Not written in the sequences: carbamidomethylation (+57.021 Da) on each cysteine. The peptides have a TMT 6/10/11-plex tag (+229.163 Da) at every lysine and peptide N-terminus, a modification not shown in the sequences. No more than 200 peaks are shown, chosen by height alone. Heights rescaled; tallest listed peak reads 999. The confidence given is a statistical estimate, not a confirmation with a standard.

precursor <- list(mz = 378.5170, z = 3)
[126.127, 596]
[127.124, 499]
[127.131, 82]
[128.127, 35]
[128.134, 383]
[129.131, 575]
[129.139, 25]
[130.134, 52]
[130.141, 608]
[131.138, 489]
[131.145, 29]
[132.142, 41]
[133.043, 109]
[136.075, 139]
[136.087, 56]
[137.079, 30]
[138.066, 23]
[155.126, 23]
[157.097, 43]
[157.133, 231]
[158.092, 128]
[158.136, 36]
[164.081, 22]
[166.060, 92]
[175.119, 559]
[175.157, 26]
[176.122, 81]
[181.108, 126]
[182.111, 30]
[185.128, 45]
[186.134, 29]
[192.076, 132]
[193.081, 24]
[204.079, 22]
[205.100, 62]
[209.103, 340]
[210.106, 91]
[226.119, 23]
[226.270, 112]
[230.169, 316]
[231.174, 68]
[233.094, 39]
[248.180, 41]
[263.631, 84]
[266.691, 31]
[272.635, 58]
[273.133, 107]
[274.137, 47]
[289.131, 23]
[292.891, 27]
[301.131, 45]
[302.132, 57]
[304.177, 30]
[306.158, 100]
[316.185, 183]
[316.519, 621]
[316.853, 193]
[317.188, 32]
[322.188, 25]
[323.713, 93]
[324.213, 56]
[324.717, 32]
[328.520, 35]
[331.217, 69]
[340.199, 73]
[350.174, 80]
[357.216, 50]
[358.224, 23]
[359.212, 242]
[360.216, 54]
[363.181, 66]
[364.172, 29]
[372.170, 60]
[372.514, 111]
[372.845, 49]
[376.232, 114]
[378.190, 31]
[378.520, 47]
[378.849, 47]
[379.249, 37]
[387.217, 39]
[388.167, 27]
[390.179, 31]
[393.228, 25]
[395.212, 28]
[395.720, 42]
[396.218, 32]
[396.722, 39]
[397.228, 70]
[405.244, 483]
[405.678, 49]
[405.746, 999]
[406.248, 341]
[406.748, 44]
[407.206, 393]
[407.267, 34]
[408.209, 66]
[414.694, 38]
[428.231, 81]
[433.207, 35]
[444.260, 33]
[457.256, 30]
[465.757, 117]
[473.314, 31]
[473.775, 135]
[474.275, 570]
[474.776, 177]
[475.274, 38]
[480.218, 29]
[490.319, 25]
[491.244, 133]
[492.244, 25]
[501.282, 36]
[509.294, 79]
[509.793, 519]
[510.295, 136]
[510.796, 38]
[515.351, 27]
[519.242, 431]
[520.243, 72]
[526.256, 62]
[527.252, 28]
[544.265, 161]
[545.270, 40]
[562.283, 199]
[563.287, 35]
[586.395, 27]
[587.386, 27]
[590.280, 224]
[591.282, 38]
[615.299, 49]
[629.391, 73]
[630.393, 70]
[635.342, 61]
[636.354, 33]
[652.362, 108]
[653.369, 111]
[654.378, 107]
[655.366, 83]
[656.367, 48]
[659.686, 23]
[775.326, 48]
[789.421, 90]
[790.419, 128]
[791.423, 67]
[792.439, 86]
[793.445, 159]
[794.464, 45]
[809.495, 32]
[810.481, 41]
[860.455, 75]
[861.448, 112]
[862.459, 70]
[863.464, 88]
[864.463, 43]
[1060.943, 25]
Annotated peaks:
ion	m/z
reporter	126.127
reporter	127.124
reporter	127.131
reporter	128.127
reporter	128.134
reporter	129.131
reporter	129.139
reporter	130.134
reporter	130.141
reporter	131.138
reporter	131.145
reporter M+1	132.142
C(cam) immonium	133.043
y1-NH3	158.092
y1	175.119
y1 M+1	176.122
cleaved tag	230.169
cleaved tag M+1	231.174
y4-H2O(2+)	263.631
y4(2+)	272.635
y2-NH3	289.131
y2	306.158
a1	331.217
b1	359.212
b1 M+1	360.216
b4(2+)	364.172
parent-H2O(3+)	372.514
parent-H2O(3+) M+1	372.845
y6(2+)	388.167
y3-NH3	390.179
y3	407.206
y3 M+1	408.209
b5(2+)	414.694
b6(2+)	480.218
a2	491.244
a2 M+1	492.244
b2	519.242
b2 M+1	520.243
y4-H2O	526.256
y4	544.265
y4 M+1	545.270
a3	562.283
a3 M+1	563.287
b3	590.280
b3 M+1	591.282
y5	615.299
y6	775.326
Rank 1: ECAHTMR [high, 99%]
Modifications: only the fixed ones
Formula: C42[13C]4H77N14[15N]O14S2
Precursor error: -2.5 ppm
Intensity explained: 43%
Backbone bonds with an ion: 6 of 6
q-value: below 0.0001
From protein: Tonsoku-like protein (TONSL, Q96HA7)
Protein's organism: Homo sapiens
Observed mass: 1132.529 Da
Order not fixed by the main ion series: none

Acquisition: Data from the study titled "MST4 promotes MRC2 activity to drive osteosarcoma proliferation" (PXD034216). The sample analysed here came from Homo sapiens. Recorded for this sample: strain: SaOS-2; material: osteosarcoma cells; tmt mix: MST4 overexpression and empty vector control, three replicates each. Peptides were generated by digestion with trypsin. MS2 spectra: HCD, acquired on Orbitrap Fusion.